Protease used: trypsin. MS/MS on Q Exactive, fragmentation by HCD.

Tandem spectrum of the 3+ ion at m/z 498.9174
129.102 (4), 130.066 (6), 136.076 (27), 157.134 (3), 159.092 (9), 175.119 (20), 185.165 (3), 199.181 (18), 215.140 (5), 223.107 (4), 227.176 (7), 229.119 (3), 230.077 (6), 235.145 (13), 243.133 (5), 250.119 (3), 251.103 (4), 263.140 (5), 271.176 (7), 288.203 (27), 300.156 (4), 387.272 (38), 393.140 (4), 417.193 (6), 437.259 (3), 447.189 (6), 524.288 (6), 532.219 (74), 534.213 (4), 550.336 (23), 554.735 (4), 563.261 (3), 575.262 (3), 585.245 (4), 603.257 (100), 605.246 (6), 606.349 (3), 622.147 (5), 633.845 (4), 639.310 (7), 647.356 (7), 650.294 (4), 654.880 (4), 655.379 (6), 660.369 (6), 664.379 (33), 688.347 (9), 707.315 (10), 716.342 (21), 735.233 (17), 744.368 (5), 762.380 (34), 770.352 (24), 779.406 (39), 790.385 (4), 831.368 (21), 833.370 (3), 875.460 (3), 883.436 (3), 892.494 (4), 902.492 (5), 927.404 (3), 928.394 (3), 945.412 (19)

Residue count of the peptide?
12 residues in total.

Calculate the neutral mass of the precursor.
(m/z − 1.00728) × 3 = 1493.730 Da.

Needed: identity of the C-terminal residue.
Arginine, R.

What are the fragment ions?
* 136.076 = imm(Y)
* 175.119 = y(1)
* 229.119 = int(LD)
* 230.077 = int(DN)
* 235.145 = int(YV-CO)
* 263.140 = int(YV)
* 271.176 = y(2)-NH3
* 288.203 = y(2)
* 300.156 = int(DAL)
* 387.272 = y(3)
* 393.140 = int(DNY)
* 417.193 = b(3)
* 532.219 = b(4)
* 550.336 = y(4)
* 554.735 = b(9)²⁺
* 575.262 = a(5)
* 585.245 = b(5)-H2O
* 603.257 = b(5)
* 647.356 = y(5)-NH3
* 664.379 = y(5)
* 688.347 = a(6)
* 716.342 = b(6)
* 762.380 = y(6)-NH3
* 779.406 = y(6)
* 831.368 = b(7)
* 875.460 = y(7)-NH3
* 892.494 = y(7)
* 927.404 = b(8)-H2O
* 945.412 = b(8)

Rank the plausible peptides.
RMEDALDNYVIR, probability 0.99